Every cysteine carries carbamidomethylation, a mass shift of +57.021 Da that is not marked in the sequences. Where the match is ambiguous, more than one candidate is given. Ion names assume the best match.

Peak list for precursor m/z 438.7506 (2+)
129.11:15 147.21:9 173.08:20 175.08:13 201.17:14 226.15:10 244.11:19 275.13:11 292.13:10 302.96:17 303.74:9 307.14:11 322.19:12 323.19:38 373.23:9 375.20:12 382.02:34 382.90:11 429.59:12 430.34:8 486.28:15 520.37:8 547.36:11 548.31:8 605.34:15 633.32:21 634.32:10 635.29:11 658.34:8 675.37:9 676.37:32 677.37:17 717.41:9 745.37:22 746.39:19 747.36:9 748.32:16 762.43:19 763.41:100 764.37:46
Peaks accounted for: 129.11 -> y1-H2O, 147.21 -> y1, 173.08 -> a2, 201.17 -> b2, 226.15 -> y2-H2O, 244.11 -> y2, 373.23 -> y3-H2O, 382.02 -> y6^2+, 486.28 -> b4, 547.36 -> y4, 605.34 -> a5, 633.32 -> b5, 634.32 -> b5 isotope, 676.37 -> y5, 677.37 -> y5 isotope, 745.37 -> y6-H2O, 763.41 -> y6, 764.37 -> y6 isotope
First choice: LSQ(deam)RFPK (85%)
Mods: deamidation on Q3
Formula: C40H65N11O11
Precursor error: +0.2 ppm
Explained intensity: 60%
Bonds covered: 6 of 6
Species: Homo sapiens
Precursor neutral mass: 875.487 Da
Order not fixed by the main ion series: none

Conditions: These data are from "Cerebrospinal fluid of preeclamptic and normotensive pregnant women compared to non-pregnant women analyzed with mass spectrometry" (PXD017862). Sample organism: Homo sapiens. Experimental condition: material: cerebrospinal fluid; clinical group: non-pregnant. Proteins were proteolysed with trypsin. How were the spectra acquired? On Orbitrap Fusion Lumos, using HCD. Low-resolution MS/MS; allow 0.5 m/z on fragment masses.